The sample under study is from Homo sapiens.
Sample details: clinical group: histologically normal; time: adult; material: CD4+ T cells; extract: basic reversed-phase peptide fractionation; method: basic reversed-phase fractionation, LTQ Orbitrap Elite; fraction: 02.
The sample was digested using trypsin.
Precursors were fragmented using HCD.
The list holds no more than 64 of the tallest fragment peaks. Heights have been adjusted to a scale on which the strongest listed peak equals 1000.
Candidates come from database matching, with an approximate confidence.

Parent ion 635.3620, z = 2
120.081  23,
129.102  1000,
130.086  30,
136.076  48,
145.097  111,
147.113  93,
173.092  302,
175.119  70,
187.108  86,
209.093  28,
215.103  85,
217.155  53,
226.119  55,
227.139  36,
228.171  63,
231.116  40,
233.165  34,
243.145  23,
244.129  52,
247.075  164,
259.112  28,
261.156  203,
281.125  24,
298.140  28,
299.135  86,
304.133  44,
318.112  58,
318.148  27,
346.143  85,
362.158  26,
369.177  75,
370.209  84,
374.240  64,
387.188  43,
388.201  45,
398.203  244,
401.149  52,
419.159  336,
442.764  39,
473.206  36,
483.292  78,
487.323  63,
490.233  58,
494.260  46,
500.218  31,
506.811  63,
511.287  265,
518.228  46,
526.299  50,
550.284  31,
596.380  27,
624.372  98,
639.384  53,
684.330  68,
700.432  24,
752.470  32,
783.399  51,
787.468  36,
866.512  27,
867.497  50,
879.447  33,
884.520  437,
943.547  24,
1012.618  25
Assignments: 129.102: y1-H2O+; 130.086: y1-NH3+; 147.113: y1+; 243.145: y2-H2O+; 244.129: y2-NH3+; 261.156: y2+; 281.125: internal-PSN-H2O; 299.135: internal-PSN; 369.177: b3-NH3+; 374.240: y3+; 398.203: internal-PSNV; 442.764: y8++; 487.323: y4+; 506.811: y9++; 511.287: internal-PSNVL; 624.372: internal-PSNVLI; 684.330: b6+; 700.432: y6+; 783.399: b7+; 787.468: y7+; 866.512: y8-H2O+; 867.497: y8-NH3+; 884.520: y8+; 1012.618: y9+
Proposed peptides:
#1 [+43.0058]-DVKPSNVLINK [very high]
Molecular formula: C55H96N16O18; Error: +0.5 ppm; Explained intensity: 55%; Cleavages seen: 9 of 10; Order not fixed by the main ion series: D1-V2